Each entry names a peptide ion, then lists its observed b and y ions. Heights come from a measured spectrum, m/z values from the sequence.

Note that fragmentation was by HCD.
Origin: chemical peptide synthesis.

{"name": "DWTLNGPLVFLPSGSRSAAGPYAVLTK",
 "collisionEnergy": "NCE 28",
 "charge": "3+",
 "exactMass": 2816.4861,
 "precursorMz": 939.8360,
 "mz_values": [147.113, 248.160, 302.114, 361.245, 403.161, 460.313, 516.245, 531.350, 630.288, 687.310, 732.894, 781.420, 791.466, 837.962, 848.488, 897.446, 911.497, 914.473, 961.031, 996.515, 1014.021, 1017.573, 1066.099, 1077.594, 1094.610, 1151.631, 1208.173, 1258.697, 1561.833, 1674.917, 1821.986],
 "intensity_values": [105, 269, 613, 276, 652, 110, 93, 56, 60, 151, 41, 973, 35, 411, 63, 21, 1000, 33, 393, 34, 21, 81, 645, 41, 826, 831, 158, 141, 316, 73, 61],
 "ion": ["y1", "y2", "b2", "y3", "b3", "y4", "b4", "y5", "b5", "b6", "y15++", "y16++", "y7", "y17++", "y8", "b8", "y18++", "b17++", "y19++", "b9", "b20++", "y20++", "y21++", "y11", "y22++", "y23++", "y24++", "y25++", "y16", "y17", "y18"]}

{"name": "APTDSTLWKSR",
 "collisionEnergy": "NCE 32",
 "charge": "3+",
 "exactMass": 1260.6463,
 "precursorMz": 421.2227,
 "mz_values": [169.097, 175.119, 195.627, 262.151, 288.666, 345.208, 385.172, 390.246, 395.732, 439.248, 496.762, 547.285, 576.325, 595.812, 689.409, 790.457, 877.489, 992.516, 1093.564],
 "intensity_values": [134, 217, 18, 342, 106, 94, 13, 639, 100, 344, 322, 655, 1000, 89, 334, 154, 254, 140, 86],
 "ion": ["b2", "y1", "y3++", "y2", "y4++", "y5++", "b4", "y3", "y6++", "y7++", "y8++", "y9++", "y4", "y10++", "y5", "y6", "y7", "y8", "y9"]}

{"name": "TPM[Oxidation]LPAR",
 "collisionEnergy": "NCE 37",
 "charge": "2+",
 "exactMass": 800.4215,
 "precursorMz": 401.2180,
 "mz_values": [175.119, 199.108, 228.650, 246.156, 343.209, 346.143, 350.694, 456.293, 459.227, 603.328, 700.381],
 "intensity_values": [450, 86, 7, 63, 1000, 27, 286, 938, 7, 425, 38],
 "ion": ["y1", "b2", "y4++", "y2", "y3", "b3", "y6++", "y4", "b4", "y5", "y6"]}

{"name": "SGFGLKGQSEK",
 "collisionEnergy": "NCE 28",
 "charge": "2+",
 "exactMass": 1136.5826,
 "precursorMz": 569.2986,
 "mz_values": [145.061, 147.113, 276.155, 292.129, 349.151, 363.187, 423.738, 462.235, 497.272, 525.783, 548.267, 590.330, 676.362, 775.410, 846.468, 862.442, 991.484, 993.536],
 "intensity_values": [82, 709, 116, 134, 236, 133, 420, 275, 1000, 289, 829, 116, 634, 107, 590, 134, 306, 119],
 "ion": ["b2", "y1", "y2", "b3", "b4", "y3", "y8++", "b5", "y9++", "y10++", "y5", "b6", "y6", "b8", "y8", "b9", "b10", "y9"]}

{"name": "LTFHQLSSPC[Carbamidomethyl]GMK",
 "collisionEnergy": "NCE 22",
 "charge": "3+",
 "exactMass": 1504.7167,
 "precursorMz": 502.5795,
 "mz_values": [147.113, 215.139, 296.633, 314.166, 335.175, 340.149, 370.708, 414.224, 457.740, 572.766, 592.258, 627.325, 646.300, 696.824, 740.409, 766.322, 827.441, 879.406, 914.473, 1007.465],
 "intensity_values": [39, 283, 182, 41, 19, 76, 102, 98, 64, 119, 474, 117, 1000, 867, 53, 307, 37, 57, 44, 75],
 "ion": ["y1", "b2", "y5++", "b5++", "y3", "y6++", "b6++", "b7++", "b8++", "y10++", "y5", "b5", "y11++", "y12++", "b6", "y7", "b7", "y8", "b8", "y9"]}

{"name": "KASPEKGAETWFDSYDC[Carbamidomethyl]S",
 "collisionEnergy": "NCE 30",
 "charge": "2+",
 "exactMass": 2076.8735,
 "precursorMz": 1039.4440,
 "mz_values": [200.139, 266.081, 287.171, 381.107, 513.267, 544.171, 593.299, 631.203, 641.362, 724.346, 746.230, 767.862, 769.420, 849.394, 893.298, 898.463, 906.907, 999.511, 1079.377, 1185.590, 1332.658, 1447.685],
 "intensity_values": [113, 1000, 317, 323, 194, 170, 70, 178, 423, 349, 99, 144, 142, 195, 107, 372, 624, 268, 86, 379, 229, 175],
 "ion": ["b2", "y2", "b3", "y3", "b5", "y4", "b11++", "y5", "b6", "b13++", "y6", "b14++", "b8", "b15++", "y7", "b9", "b16++", "b10", "y8", "b11", "b12", "b13"]}